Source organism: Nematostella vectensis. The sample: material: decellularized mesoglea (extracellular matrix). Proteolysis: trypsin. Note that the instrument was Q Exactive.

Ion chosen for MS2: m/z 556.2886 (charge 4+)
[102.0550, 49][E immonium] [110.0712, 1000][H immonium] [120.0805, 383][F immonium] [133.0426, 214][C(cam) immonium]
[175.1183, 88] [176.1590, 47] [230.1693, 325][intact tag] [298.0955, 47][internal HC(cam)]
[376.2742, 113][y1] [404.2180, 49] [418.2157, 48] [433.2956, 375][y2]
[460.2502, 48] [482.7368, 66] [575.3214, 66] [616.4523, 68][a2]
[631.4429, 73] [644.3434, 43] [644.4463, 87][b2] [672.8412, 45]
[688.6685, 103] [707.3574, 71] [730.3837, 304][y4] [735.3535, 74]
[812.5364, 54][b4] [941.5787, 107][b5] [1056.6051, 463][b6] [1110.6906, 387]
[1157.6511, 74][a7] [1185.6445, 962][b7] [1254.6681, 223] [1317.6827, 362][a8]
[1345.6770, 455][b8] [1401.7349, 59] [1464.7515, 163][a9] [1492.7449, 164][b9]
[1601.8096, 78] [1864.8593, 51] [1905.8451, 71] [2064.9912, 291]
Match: (tmt)-GK(tmt)PAEDEC(cam)FHC(cam)GK(tmt) (prob. 99%)
Monoisotopic mass: 2221.1228 Da | Precursor mass error: +1.1 ppm | Intensity explained: 74% | Cleavages seen: 9 of 12 | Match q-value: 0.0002 | Protein's organism: Nematostella vectensis | Measured neutral mass: 2221.125 Da